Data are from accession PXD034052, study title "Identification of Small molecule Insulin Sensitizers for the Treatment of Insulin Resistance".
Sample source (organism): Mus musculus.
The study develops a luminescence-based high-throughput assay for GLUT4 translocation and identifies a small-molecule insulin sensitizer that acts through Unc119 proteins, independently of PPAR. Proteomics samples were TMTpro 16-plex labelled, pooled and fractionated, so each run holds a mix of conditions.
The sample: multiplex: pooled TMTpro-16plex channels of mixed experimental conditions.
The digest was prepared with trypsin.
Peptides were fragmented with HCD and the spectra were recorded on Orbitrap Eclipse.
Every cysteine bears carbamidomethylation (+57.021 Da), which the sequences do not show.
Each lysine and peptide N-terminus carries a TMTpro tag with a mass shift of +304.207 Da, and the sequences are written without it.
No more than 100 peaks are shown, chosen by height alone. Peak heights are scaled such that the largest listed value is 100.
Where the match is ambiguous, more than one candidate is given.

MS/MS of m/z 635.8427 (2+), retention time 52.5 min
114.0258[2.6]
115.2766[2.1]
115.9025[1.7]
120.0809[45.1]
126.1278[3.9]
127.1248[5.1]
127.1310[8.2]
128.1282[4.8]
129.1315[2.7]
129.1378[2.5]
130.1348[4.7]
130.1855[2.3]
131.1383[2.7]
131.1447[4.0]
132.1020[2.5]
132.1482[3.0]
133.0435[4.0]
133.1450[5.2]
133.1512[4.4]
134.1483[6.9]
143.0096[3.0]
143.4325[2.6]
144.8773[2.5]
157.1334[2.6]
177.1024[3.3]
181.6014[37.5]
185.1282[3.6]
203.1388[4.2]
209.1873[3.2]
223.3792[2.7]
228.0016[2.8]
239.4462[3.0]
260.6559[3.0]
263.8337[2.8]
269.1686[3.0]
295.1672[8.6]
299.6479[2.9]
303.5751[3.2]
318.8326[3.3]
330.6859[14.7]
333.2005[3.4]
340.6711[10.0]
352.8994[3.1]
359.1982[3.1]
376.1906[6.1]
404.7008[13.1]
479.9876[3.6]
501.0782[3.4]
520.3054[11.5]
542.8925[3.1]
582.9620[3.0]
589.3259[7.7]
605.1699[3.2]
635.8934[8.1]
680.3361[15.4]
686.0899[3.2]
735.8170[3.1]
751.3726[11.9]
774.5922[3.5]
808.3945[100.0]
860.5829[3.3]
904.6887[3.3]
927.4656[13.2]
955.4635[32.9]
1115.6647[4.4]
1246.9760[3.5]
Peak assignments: 120.0809 [F immonium]; 126.1278 [tag reporter]; 127.1248 [tag reporter]; 127.1310 [tag reporter]; 128.1282 [tag reporter]; 129.1315 [tag reporter]; 129.1378 [tag reporter]; 130.1348 [tag reporter]; 131.1383 [tag reporter]; 131.1447 [tag reporter]; 132.1482 [tag reporter]; 133.0435 [C(cam) immonium]; 133.1450 [tag reporter]; 133.1512 [tag reporter]; 134.1483 [tag reporter]; 185.1282 [y2-H2O]; 203.1388 [y2]; 520.3054 [b3]; 680.3361 [b4]; 751.3726 [b5]; 808.3945 [b6]; 927.4656 [a7]; 955.4635 [b7]
Leading candidate: GSACAGFLAL
Confidence: 0.98
Modified residues: only the fixed ones; Monoisotopic mass: 1269.6712 Da; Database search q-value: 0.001; Protein match: ADP-dependent glucokinase (Adpgk, Q8VDL4); Protein positions: 6-15; Taxon: Mus musculus; Cleavage: one end was not made by the enzyme